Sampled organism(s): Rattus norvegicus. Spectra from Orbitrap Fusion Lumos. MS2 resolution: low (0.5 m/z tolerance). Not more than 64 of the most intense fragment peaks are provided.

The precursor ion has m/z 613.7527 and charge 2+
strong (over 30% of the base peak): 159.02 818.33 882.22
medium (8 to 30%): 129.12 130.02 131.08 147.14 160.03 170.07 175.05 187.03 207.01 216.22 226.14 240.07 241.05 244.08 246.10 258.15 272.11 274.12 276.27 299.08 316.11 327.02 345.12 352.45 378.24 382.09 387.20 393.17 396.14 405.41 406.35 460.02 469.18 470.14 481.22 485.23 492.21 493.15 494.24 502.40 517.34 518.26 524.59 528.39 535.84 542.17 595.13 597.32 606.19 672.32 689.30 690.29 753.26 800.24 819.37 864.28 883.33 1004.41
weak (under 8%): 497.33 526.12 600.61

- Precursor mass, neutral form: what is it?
  1225.491 Da, the result of (m/z minus 1.00728) times 2.

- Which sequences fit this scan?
  1) ASWEM(ox)NSEEK, probability 0.99

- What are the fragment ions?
    882.22 y7+
  147.14 y1+
  753.26 y6+
  258.15 y2-H2O+
  864.28 y7-H2O+
  606.19 y5+
  492.21 y4+
  883.33 y7+ isotope
  327.02 b3-H2O+
  387.20 y3-H2O+
  345.12 b3+

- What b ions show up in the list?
  b3.

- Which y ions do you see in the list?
  y1, y4, y5, y6 and y7.

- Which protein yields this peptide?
  Peptidyl-prolyl cis-trans isomerase FKBP4 (Fkbp4, Q9QVC8), residues 257 to 266.

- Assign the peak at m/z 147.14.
  The ion at m/z 147.14 is y1+, corresponding to the last residue (K), charge 1+.